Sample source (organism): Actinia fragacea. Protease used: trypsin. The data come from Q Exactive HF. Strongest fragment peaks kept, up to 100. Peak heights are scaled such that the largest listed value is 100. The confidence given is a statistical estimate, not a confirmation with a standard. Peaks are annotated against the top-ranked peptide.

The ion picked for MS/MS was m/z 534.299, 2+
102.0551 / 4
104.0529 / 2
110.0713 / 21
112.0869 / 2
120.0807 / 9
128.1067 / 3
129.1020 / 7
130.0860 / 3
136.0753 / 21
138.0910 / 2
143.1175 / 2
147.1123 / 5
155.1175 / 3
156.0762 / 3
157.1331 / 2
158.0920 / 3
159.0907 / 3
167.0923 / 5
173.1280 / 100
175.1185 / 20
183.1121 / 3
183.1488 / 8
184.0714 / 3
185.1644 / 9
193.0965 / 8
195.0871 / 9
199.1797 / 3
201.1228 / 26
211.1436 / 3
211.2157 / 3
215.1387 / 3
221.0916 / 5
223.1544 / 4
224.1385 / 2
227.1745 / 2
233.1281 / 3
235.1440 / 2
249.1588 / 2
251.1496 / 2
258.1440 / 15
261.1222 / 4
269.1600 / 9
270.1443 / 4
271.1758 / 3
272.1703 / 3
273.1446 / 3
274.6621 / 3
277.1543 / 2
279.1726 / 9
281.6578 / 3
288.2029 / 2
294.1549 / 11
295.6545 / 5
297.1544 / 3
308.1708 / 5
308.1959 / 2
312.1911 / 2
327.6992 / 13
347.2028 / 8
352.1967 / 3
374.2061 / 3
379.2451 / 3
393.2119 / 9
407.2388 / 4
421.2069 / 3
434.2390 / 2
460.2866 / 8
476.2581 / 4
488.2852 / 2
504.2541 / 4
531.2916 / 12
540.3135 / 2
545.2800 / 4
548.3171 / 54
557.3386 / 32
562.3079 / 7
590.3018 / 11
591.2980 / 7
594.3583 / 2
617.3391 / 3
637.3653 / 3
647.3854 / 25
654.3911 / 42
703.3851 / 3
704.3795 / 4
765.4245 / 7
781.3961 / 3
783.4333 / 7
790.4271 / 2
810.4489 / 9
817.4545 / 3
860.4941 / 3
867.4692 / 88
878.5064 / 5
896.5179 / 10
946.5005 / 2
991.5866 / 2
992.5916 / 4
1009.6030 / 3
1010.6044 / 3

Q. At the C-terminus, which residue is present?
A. R (arginine).

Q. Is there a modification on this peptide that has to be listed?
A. No, nothing to report.

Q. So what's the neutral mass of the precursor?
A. With 1.00728 as the proton mass, (m/z − 1.00728) × 2 = 1066.583 Da.

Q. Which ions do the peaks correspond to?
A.
- y_1, 175.1185
- y_2, 288.2029
- y_4, 548.3171
- y_4++, 274.6621
- y_5, 647.3854
- y_6, 810.4489
- y_7, 867.4692
- y_7++, 434.2390
- b_2, 201.1228
- b_3, 258.1440
- b_4, 421.2069
- y_1-NH3, 158.0920
- y_2-NH3, 271.1758
- y_4-NH3, 531.2916
- b_2-H2O, 183.1121
- a_2, 173.1280
- a_4, 393.2119
- GY-CO internal, 193.0965
- GY internal, 221.0916
- PY-CO internal, 233.1281
- YL-CO internal, 249.1588
- PY internal, 261.1222
- YL internal, 277.1543
- PYL internal, 374.2061
- immonium R-NH3, 112.0869
- immonium Y, 136.0753

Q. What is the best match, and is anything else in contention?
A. SLGYVPYLR
Reliability: confident, 99%

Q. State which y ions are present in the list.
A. y1, y2, y4, y5, y6 and y7.

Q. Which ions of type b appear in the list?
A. b2, b3 and b4.

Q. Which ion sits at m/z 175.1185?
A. m/z 175.1185 represents y_1, namely the last residue (R), charge 1+.